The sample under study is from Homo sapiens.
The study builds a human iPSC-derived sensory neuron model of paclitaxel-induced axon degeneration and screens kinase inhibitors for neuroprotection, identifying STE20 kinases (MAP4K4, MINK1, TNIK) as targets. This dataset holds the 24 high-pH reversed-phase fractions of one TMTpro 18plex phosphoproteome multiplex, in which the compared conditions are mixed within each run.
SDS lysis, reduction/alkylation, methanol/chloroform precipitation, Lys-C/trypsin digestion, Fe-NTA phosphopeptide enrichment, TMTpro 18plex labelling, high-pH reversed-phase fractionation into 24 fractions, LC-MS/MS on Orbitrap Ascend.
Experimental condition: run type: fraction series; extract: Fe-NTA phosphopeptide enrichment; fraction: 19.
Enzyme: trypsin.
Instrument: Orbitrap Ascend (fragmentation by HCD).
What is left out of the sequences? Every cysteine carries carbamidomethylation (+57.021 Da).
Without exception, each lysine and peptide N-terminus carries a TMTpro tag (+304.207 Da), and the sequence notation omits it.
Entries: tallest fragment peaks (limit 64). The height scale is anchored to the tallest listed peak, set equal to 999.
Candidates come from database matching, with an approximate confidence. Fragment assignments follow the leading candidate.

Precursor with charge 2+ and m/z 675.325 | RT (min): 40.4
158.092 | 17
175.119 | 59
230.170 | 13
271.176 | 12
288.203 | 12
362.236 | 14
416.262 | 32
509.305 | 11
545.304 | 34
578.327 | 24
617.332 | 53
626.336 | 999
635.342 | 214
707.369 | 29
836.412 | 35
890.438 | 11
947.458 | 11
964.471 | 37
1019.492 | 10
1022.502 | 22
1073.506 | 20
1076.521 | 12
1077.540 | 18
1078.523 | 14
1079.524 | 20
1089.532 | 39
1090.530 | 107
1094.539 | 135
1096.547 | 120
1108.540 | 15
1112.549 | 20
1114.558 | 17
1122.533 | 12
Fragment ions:
175.12: y1 +R
288.20: y2 +L
416.26: y3 +Q
545.30: y4 +E
362.24: b1 +G
509.31: b2 +F
158.09: y1-NH3
271.18: y2-NH3
890.44: y7-H3PO4
578.33: b3-H3PO4
707.37: b4-H3PO4
836.41: b5-H3PO4
964.47: b6-H3PO4
626.34: prec-H3PO4++
Peptide candidates:
  GFS[+79.9663]EEQLR [0.99]
Modifications: phosphorylation on S3; Formula: C49[13C]7H90N13[15N]2O21P; Bonds covered: 6 of 7; Source protein: Transgelin-3 (TAGLN3, Q9UI15); Protein positions: 161-168; Precursor neutral mass: 1348.635 Da